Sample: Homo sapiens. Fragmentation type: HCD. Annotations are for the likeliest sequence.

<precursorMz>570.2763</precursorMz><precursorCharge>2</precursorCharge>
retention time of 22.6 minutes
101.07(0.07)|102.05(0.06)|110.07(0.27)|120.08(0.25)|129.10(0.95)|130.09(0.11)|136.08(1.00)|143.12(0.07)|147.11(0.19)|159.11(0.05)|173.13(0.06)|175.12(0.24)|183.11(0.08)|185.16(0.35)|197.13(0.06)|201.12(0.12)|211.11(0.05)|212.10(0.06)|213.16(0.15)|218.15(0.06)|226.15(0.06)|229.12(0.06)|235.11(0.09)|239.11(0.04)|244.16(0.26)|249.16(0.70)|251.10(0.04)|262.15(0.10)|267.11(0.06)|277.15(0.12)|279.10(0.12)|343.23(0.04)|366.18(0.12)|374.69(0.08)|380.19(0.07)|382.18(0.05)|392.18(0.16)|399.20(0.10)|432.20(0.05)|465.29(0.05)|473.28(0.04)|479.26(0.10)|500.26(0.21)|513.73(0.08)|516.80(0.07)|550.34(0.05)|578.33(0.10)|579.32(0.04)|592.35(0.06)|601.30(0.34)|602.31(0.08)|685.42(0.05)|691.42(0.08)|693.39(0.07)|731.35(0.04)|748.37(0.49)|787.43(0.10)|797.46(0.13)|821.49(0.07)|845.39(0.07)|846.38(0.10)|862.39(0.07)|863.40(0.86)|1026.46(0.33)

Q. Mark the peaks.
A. 136.08: immonium Y; 863.40: y7+; 249.16: a2+; 748.37: y6+; 601.30: y5+; 1026.46: y8+; 110.07: immonium H; 120.08: immonium F; 175.12: y1+; 500.26: y4+; 392.18: b3+; 277.15: b2+; 366.18: y6-NH3++; 279.10: YD internal; 262.15: y2+; 846.38: y7-NH3+; 513.73: y8++; 374.69: y6++; 845.39: y7-H2O+; 382.18: y3-NH3+; 432.20: y7++; 731.35: y6-NH3+; 239.11: TH internal; 251.10: YD-CO internal

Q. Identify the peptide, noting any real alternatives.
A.
1) IYDFTTHSR [near certain]

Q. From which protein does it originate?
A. Uridine-cytidine kinase-like 1 (UCKL1, Q9NWZ5), residues 182 to 190.

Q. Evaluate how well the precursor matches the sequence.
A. The theoretical m/z is 570.2776, which gives an error of -2.3 ppm.

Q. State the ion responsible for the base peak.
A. Peak m/z 136.08 -> immonium Y: the immonium ion of tyrosine.